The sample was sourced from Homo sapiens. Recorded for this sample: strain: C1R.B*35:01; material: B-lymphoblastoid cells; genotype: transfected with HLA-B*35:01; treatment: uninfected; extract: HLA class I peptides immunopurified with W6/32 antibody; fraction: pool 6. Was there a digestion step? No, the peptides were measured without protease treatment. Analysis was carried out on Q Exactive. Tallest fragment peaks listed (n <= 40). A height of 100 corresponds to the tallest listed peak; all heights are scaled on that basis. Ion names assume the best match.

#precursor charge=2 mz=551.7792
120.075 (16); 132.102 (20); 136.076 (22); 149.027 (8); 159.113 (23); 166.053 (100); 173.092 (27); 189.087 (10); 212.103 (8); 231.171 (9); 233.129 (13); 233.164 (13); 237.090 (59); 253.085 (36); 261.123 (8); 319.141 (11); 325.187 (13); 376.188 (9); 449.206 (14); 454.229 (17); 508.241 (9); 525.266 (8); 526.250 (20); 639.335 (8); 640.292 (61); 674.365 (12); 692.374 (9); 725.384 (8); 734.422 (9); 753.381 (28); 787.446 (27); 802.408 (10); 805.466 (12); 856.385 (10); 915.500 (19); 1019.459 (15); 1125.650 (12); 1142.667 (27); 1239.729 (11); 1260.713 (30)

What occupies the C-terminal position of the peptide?
Methionine, symbol M.

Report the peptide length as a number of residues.
Peptide length = 10 residues.

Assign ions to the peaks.
y1 (166.053), y2-CH4SO (173.092), b2 (212.103), y2 (237.090), b3 (325.187), b4 (454.229), b5-NH3 (508.241), b5 (525.266), int PLEAD (526.250), int PLEADI (639.335), b6 (640.292), a7 (725.384), b7 (753.381)

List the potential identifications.
NPLEADILAM[Oxidation] [0.99]

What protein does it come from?
Zinc finger MYM-type protein 3 (ZMYM3, Q14202), residues 926 to 935.

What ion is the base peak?
The ion at m/z 166.053 is y1, corresponding to the last residue (M), charge 1+.